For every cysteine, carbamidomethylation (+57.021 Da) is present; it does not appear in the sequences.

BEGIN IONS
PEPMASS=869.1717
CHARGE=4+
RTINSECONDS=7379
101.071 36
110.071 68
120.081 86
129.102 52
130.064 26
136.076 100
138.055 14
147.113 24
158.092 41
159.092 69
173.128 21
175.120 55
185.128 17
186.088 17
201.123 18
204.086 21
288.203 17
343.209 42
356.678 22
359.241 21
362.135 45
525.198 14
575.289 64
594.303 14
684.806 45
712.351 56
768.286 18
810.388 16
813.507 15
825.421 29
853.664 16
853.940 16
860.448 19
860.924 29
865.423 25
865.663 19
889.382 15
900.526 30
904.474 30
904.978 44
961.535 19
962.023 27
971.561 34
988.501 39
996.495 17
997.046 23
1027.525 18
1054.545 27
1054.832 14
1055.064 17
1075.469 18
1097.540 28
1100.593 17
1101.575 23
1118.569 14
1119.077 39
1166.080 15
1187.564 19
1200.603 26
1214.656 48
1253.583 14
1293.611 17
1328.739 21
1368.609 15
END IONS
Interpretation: NAQGKDQM[+15.9949]WYEDALASNHAIILYLHGNAGTR 90%
Modified residues: oxidation on M8
Formula: C151H229N45O48S
Calculated mass: 3472.6582 Da
Error: -0.2 ppm
Matched intensity: 43%
Bond coverage: 12 of 30
Protein: Lysophosphatidylserine lipase ABHD12 (Abhd12, Q99LR1)
Position in protein: 151-181
Protein's organism: Mus musculus
Measured neutral mass: 3472.658 Da
Identified fragments:
| m/z | ion |
|---|---|
| 175.120 | y1 |
| 575.289 | y6 |
| 712.351 | y7 |
| 356.678 | y7²⁺ |
| 825.421 | y8 |
| 988.501 | y9 |
| 1101.575 | y10 |
| 1214.656 | y11 |
| 904.474 | y17²⁺ |
| 1118.569 | y21²⁺ |
| 186.088 | b2 |
| 889.382 | b8 |
| 1075.469 | b9 |
| 860.448 | y16-NH3²⁺ |
| 158.092 | a2 |
| 101.071 | Q immonium |
| 110.071 | H immonium |
| 136.076 | Y immonium |
| 159.092 | W immonium |
| 904.978 | y17²⁺ iso1 |

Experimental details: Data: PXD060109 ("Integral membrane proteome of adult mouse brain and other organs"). Sample from Mus musculus. The sample: genotype: wild type; material: forebrain; extract: integral membrane fraction (carbonate-extracted); time: adult. Cleaved with trypsin.